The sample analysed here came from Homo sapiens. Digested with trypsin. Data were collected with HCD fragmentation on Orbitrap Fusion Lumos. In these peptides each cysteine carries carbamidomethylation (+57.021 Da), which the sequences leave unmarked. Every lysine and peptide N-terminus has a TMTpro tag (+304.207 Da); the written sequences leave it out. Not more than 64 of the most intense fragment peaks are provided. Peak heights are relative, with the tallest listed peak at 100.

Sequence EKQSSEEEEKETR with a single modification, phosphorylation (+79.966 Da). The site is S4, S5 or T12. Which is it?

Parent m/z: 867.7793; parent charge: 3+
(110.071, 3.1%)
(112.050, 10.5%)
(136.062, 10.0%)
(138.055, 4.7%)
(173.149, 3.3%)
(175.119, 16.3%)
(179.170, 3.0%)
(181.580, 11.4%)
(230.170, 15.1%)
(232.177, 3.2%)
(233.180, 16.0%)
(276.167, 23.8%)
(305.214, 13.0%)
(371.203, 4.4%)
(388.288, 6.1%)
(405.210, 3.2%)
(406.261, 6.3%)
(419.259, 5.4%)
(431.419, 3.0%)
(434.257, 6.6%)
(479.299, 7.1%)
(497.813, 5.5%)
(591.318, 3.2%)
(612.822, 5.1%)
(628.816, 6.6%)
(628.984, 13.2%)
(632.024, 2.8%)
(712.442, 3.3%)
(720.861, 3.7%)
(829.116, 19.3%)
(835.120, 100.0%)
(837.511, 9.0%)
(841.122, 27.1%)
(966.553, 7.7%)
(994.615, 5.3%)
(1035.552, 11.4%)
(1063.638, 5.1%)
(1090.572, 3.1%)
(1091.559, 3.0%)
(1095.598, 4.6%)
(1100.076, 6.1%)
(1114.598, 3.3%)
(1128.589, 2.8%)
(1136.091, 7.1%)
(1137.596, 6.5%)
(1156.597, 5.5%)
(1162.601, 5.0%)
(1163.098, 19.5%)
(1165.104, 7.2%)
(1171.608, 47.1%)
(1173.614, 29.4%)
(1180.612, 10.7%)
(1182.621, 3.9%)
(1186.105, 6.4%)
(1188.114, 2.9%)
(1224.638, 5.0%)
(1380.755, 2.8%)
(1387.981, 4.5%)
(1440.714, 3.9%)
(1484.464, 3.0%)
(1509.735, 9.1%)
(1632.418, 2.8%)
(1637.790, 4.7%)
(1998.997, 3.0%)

It sits on S4: EKQS(ph)SEEEEKETR. The modification must be on S4, not on S5, to fit y9 2+ at 720.861 and y9 at 1440.714. When tested against y2 at 276.167, y4 at 837.511 and y5 at 966.553, the placement at S4 holds and the placement at T12 does not.

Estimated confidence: 98%
Fragment ions: y1 = 175.119 | y2 = 276.167 | cleaved tag = 305.214 | y3 = 405.210 | a1 = 406.261 | y4 2+ = 419.259 | b1 = 434.257 | b3 2+ = 497.813 | y7 2+ = 612.822 | y9 2+ = 720.861 | precursor-H3PO4 3+ = 835.120 | y4 = 837.511 | y5 = 966.553 | b3 = 994.615 | y12-H3PO4 2+ = 1035.552 | b4-H3PO4 = 1063.638 | y6 = 1095.598 | b11-H3PO4 2+ = 1114.598 | y7 = 1224.638 | y9 = 1440.714 | y10-H3PO4 = 1509.735 | y11-H3PO4 = 1637.790